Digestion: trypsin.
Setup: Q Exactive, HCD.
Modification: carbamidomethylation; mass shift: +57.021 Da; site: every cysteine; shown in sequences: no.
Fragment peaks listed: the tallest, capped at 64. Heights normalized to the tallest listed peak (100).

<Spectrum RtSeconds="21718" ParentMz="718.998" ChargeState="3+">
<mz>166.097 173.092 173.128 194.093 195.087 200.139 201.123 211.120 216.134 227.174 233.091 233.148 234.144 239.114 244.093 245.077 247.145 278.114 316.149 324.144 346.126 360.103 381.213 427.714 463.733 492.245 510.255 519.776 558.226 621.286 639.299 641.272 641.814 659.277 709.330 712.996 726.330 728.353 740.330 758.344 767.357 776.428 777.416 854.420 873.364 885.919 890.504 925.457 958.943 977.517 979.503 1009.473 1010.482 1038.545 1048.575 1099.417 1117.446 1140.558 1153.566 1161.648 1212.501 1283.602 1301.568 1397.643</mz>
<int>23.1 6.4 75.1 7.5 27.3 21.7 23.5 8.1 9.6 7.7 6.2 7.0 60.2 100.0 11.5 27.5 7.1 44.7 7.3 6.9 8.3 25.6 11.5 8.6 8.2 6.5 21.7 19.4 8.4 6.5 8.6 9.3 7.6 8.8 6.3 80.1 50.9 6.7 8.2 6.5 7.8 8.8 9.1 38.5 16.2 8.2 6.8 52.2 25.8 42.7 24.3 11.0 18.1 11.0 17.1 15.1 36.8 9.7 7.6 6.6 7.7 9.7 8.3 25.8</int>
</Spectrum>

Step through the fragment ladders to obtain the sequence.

Precursor m/z = 718.998, charge = 3+, neutral mass = 2153.972 Da.

Beginning at water plus a proton (19.018), read the y ions from the C-terminus:
y2 234.144: +215.126 = tentatively K + S, order unknown
y3 381.213: +147.069 = F
y4 510.255: +129.042 = E
y5 639.299: +129.044 = E
y6 726.330: +87.031 = S
y7 854.420: +128.090 = K
y8 925.457: +71.037 = A
y9 1038.545: +113.088 = L/I
y10 1153.566: +115.021 = D
y12 1397.643: +244.077 = tentatively D + E, or M(+15.99) + P, order unknown
From the final y ion to the whole peptide (MH+): 757.34 = a gap (residues unknown)

b ladder, starting at 1.007 for a proton, read from the N-terminus:
b2 239.114: +238.107 = tentatively H + T, order unknown
b? 558.226: +319.112 = a gap (residues unknown)
b? 659.277: +101.051 = T
b? 758.344: +99.067 = V
b? 873.364: +115.020 = D
b? 1117.446: +244.082 = tentatively D + E, or M(+15.99) + P, order unknown
b? 1301.568: +184.122 = tentatively A + L/I, order unknown

The complement of y 1153.566 lies 129.06 from b 873.364: E

Combined: (238.107 Da)(319.112 Da)TVDEDLAKSEEF(215.126 Da). These steps give only the mass of each gap. Leu and Ile weigh the same, so both are written L.

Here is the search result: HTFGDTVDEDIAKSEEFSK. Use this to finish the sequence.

238.107: HT, 238.107 by calculation
319.112: FGD, 319.117 by calculation
215.126: SK, 215.127 by calculation
Its calculated mass is 2153.975 Da, and the precursor gives 2153.972.

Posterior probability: 0.99
Peak assignments: 173.128 (TV-CO internal), 200.139 (AK internal), 201.123 (TV internal), 211.120 (a2+), 216.134 (y2-H2O+), 234.144 (y2+), 239.114 (b2+), 245.077 (DE internal), 316.149 (DTV internal), 346.126 (SEE internal), 360.103 (DED internal), 381.213 (y3+), 427.714 (y7++), 492.245 (y4-H2O+), 510.255 (y4+), 519.776 (y9++), 558.226 (b5+), 621.286 (y5-H2O+), 639.299 (y5+), 641.272 (b6-H2O+), 641.814 (y11++), 659.277 (b6+), 712.996 (precursor-H2O+++), 726.330 (y6+), 740.330 (b7-H2O+), 758.344 (b7+), 854.420 (y7+), 873.364 (b8+), 925.457 (y8+), 958.943 (y17++), 1009.473 (y18++), 1038.545 (y9+), 1099.417 (b10-H2O+), 1117.446 (b10+), 1153.566 (y10+), 1212.501 (b11-H2O+), 1301.568 (b12+), 1397.643 (y12+)